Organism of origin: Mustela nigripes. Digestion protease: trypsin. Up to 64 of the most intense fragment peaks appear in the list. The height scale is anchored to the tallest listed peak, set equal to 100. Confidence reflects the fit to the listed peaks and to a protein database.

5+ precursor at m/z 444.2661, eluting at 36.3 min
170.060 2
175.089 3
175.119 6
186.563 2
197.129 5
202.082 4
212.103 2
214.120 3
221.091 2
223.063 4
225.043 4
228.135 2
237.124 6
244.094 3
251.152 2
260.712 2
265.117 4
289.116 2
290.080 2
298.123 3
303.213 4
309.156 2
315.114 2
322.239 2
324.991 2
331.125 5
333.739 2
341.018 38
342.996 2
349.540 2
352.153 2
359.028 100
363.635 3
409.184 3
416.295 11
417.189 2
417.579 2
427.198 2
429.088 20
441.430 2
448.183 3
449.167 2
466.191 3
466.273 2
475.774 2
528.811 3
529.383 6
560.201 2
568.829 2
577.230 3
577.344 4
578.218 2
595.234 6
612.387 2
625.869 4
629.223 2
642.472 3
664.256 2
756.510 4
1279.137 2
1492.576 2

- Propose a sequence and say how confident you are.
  {"QLLLHSKFPPNWNILIKR": 0.99}

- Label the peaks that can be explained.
  175.12 y1, 303.21 y2, 416.30 y3, 417.58 y10+++, 475.77 b8-NH3++, 528.81 y8++, 529.38 y4, 568.83 y9-NH3++, 577.34 y9++, 625.87 y10++, 642.47 y5, 756.51 y6

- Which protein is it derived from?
  Mucin-7 (MUC7, A0A8U0V1Y4, Mustela putorius), residues 44 to 61; number of other genes with the same peptide: 1.

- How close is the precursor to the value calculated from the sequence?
  Theoretical m/z = 444.2662, thus error = -0.2 ppm.